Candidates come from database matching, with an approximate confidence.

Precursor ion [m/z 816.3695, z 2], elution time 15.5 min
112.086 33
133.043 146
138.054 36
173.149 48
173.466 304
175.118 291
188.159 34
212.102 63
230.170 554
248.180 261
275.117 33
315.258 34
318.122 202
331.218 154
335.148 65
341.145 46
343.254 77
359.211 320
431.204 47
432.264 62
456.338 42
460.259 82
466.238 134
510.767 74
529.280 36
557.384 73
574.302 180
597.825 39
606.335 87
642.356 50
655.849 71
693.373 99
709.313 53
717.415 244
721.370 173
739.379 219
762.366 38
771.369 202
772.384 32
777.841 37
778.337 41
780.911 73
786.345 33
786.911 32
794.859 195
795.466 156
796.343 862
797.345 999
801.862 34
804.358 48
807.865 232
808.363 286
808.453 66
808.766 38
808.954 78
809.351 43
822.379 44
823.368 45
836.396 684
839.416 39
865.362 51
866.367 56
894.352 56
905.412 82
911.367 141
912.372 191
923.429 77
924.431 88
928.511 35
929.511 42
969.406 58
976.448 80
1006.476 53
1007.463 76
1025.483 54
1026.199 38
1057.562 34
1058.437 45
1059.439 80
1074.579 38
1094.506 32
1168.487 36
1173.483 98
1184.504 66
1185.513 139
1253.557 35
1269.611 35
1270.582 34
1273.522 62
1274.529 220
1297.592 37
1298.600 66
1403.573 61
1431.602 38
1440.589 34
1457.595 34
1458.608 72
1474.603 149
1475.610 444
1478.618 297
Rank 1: (tmt)-ETNFN(deam)STC(cam)IC(cam)R, 99%
Elemental formula: C63[13C]4H107N18[15N]O24S2 | Precursor mass error: -2.3 ppm | Matched intensity: 38% | Bonds covered: 9 of 10 | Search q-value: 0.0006 | Taxon: Chaetomium thermophilum
Ions assigned: y1 +R = 175.118, y2 +C(cam) = 335.148, y5 +TC(cam)I = 709.313, y6 +S = 796.343, y7 +N(deam) = 911.367, y8 +F = 1058.437, y10 +TN = 1273.522, b1 +(tmt)-E = 359.211, b2 +T = 460.259, b3 +N = 574.302, b4 +F = 721.370, b5 +N(deam) = 836.396, b6 +S = 923.429, b8 +TC(cam) = 1184.504, b9 +I = 1297.592, y2-NH3 = 318.122, y3-NH3 = 431.204, y6-H2O = 778.337, b6-H2O = 905.412, b10-NH3 = 1440.589, a1 = 331.218, a2 = 432.264, a4 = 693.373, imm(R-NH3) = 112.086, imm(C(cam)) = 133.043, tag ion = 230.170, b6 iso1 = 924.431

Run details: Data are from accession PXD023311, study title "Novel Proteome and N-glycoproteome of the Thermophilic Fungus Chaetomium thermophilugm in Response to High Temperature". Species of origin: Thermochaetoides thermophila. The peptides come from proteins digested with trypsin. Fragmentation was carried out by HCD, with Q Exactive Plus as the instrument.